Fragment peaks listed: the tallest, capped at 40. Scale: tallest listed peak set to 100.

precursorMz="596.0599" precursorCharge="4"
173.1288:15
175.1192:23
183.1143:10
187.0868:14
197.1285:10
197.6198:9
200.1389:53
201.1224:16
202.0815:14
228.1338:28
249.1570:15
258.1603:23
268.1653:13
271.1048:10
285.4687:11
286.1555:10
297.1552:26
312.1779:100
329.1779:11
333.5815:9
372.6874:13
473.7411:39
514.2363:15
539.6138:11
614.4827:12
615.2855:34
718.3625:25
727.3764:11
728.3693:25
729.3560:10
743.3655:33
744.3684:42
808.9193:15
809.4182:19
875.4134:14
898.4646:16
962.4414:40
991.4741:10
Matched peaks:
* 175.1192 = y1
* 258.1603 = a2
* 286.1555 = b2
* 312.1779 = y2
* 514.2363 = y4
* 615.2855 = y5
* 728.3693 = y6
Top hit: VWNSSLQTNKEPVGILTSN[+0.9840]HR
How sure: strong
Modified residues: deamidation on N19
Elemental formula: C103H165N31O34
Calculated mass: 2380.2135 Da
Mass error: -1.3 ppm
Cleavages seen: 6 of 20
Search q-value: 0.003
Protein: Carnitine O-acetyltransferase (CRAT, Q08DN5)

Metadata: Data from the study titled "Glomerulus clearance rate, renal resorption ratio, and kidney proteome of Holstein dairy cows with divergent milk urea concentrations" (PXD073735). Derived from Bos taurus. Experimental condition: strain: German Holstein; material: kidney cortex and medulla; medium: total mixed ration, 15% crude protein. The proteins had been digested by trypsin. Instrument used: Q Exactive HF.